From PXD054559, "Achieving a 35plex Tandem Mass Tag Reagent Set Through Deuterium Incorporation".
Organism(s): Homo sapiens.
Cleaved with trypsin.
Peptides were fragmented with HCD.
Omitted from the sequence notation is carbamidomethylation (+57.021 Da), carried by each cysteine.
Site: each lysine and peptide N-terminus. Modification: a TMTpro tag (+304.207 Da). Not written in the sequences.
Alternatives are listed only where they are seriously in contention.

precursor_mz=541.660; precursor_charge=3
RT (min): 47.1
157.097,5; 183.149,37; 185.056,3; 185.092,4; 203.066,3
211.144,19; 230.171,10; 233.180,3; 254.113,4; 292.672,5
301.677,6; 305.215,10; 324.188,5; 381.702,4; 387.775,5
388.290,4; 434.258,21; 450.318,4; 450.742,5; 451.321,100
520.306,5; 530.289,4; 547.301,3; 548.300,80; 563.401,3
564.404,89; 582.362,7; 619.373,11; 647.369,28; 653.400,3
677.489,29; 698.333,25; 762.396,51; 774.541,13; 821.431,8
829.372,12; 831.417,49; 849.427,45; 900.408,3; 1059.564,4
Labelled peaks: y1 at 451.321, y2 at 564.404, y3 at 677.489, y4 at 774.541, y4++ at 387.775, b1 at 434.258, b2 at 548.300, b3 at 647.369, b4 at 762.396, b5 at 849.427, b7 at 1059.564, b2-H2O at 530.289, b5-H2O at 831.417, a2 at 520.306, a3 at 619.373, a5 at 821.431, internal SP-CO at 157.097, internal PL-CO at 183.149, internal DS-H2O at 185.056, internal SP at 185.092, internal DS at 203.066, internal PL at 211.144, cleaved tag at 305.215
Best candidate: ENVDSPLLK, probability 0.99
Modified residues: only the fixed ones
Calculated mass: 1621.9536 Da
Matched intensity: 85%
Backbone bonds with an ion: 8 of 8
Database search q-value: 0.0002
Species: Homo sapiens
Neutral mass: 1621.958 Da
Order taken from the database: none